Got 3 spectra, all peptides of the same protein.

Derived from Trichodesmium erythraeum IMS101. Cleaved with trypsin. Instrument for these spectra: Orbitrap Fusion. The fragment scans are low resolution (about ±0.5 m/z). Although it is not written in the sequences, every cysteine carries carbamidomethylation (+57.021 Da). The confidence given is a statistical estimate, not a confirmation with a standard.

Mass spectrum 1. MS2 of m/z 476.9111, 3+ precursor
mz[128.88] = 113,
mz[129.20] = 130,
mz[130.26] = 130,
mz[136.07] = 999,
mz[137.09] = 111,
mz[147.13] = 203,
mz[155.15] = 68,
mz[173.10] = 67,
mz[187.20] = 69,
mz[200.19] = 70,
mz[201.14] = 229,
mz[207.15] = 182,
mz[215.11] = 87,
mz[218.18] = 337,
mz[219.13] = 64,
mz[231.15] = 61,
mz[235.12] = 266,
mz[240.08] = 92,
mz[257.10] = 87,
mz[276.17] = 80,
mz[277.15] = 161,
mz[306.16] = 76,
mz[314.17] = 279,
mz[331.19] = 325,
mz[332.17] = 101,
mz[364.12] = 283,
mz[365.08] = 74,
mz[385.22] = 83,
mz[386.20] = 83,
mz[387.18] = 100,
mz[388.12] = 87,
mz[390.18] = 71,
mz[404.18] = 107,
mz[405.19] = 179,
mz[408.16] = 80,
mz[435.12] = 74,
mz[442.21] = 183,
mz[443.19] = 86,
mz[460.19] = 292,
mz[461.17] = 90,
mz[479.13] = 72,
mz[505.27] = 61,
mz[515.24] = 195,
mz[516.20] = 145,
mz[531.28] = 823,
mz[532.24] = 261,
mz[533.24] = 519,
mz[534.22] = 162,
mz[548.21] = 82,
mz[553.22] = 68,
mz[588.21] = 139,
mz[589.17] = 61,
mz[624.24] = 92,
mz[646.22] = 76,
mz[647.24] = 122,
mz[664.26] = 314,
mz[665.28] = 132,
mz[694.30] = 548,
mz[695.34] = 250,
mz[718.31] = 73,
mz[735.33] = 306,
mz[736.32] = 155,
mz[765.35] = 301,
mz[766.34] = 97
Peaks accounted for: 129.20 (b2 2+) | 136.07 (immonium Y) | 147.13 (y1) | 200.19 (y2-H2O) | 218.18 (y2) | 240.08 (b2-NH3) | 257.10 (b2) | 314.17 (y3-NH3) | 331.19 (y3) | 387.18 (b3-NH3) | 404.18 (b3) | 442.21 (y4-H2O) | 460.19 (y4) | 461.17 (y4 isotope) | 505.27 (a4) | 515.24 (b4-H2O) | 531.28 (y5) | 532.24 (y5 isotope) | 533.24 (b4) | 534.22 (b4 isotope) | 646.22 (b5-H2O) | 647.24 (b5-NH3) | 664.26 (b5) | 665.28 (b5 isotope) | 694.30 (y6) | 695.34 (y6 isotope) | 718.31 (b6-NH3) | 735.33 (b6) | 736.32 (b6 isotope) | 765.35 (y7) | 766.34 (y7 isotope)
Plausible peptides:
1. KQFEMAYAELAK (0.99)

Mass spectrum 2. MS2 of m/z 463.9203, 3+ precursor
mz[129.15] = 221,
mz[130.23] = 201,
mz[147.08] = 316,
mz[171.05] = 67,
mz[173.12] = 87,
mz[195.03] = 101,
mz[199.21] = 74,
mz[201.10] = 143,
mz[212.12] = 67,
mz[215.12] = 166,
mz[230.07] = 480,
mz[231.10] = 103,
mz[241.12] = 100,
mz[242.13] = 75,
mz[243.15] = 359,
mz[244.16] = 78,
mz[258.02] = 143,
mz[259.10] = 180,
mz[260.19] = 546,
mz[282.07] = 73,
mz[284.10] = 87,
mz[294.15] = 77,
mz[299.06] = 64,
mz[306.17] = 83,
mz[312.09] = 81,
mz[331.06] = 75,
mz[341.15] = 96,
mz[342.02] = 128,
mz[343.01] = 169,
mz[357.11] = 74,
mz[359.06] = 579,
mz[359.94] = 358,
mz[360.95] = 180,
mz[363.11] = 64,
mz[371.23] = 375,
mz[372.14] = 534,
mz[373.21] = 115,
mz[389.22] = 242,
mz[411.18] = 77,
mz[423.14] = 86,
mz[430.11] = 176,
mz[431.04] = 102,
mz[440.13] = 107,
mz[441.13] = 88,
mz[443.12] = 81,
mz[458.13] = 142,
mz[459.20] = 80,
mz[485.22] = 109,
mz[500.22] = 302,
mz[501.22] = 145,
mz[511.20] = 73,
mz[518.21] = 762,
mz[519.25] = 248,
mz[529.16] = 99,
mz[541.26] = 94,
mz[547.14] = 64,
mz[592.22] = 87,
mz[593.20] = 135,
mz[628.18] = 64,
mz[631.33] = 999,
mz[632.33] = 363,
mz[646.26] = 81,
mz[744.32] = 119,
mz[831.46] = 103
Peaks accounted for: 147.08 (y1) | 212.12 (b2-H2O) | 230.07 (b2) | 243.15 (y2-NH3) | 260.19 (y2) | 331.06 (a3) | 341.15 (b3-H2O) | 359.06 (b3) | 371.23 (b7-H2O 2+ or y3-H2O) | 389.22 (y3) | 440.13 (b4-H2O) | 500.22 (y4-H2O) | 518.21 (y4) | 519.25 (y4 isotope) | 541.26 (b5-H2O) | 628.18 (b6-H2O) | 631.33 (y5) | 632.33 (y5 isotope) | 646.26 (b6) | 744.32 (y6) | 831.46 (y7)
Plausible peptides:
1. TQEVTSLLEELK (0.99)

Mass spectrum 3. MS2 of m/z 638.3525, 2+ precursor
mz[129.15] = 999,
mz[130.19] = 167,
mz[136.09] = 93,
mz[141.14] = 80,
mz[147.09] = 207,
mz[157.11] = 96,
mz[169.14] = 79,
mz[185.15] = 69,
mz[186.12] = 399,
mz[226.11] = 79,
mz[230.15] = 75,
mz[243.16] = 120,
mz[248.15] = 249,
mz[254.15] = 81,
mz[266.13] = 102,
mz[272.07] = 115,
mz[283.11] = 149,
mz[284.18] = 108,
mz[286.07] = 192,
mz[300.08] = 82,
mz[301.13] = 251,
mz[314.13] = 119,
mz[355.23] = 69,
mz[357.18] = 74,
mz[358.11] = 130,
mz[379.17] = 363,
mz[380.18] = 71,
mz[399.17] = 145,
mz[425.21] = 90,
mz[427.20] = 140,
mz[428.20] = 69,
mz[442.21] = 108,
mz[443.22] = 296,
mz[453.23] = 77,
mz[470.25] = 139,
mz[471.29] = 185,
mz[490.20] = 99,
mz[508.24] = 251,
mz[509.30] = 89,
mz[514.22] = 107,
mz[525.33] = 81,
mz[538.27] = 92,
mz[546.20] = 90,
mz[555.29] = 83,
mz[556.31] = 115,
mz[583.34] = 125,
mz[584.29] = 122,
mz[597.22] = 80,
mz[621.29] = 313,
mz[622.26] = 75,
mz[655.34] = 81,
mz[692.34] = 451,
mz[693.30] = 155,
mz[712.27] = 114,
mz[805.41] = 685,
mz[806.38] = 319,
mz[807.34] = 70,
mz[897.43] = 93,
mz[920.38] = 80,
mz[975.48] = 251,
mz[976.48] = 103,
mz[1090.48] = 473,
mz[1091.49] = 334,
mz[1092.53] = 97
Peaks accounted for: 129.15 (y1-H2O) | 147.09 (y1) | 169.14 (b2-NH3) | 186.12 (b2) | 230.15 (y2-H2O) | 248.15 (y2) | 283.11 (b3-H2O) | 301.13 (b3) | 358.11 (b4) | 379.17 (y3) | 380.18 (y3 isotope) | 443.22 (a5) | 453.23 (b5-H2O) | 471.29 (b5) | 490.20 (y4-H2O) | 508.24 (y4) | 509.30 (y4 isotope) | 556.31 (a6 or b11-H2O 2+) | 621.29 (y5) | 622.26 (y5 isotope) | 655.34 (b7) | 692.34 (y6) | 693.30 (y6 isotope) | 805.41 (y7) | 806.38 (y7 isotope) | 897.43 (b9) | 975.48 (y9) | 976.48 (y9 isotope) | 1090.48 (y10) | 1091.49 (y10 isotope)
Plausible peptides:
1. GKDGILALEMTK (0.99)

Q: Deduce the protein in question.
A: 5-methyltetrahydropteroyltriglutamate--homocysteine methyltransferase (metE, Q117R7).

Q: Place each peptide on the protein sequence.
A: GKDGILALEMTK (99-110), KQFEMAYAELAK (215-226), TQEVTSLLEELK (294-305).

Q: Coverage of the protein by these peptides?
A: Coverage 5% (36/744 residues).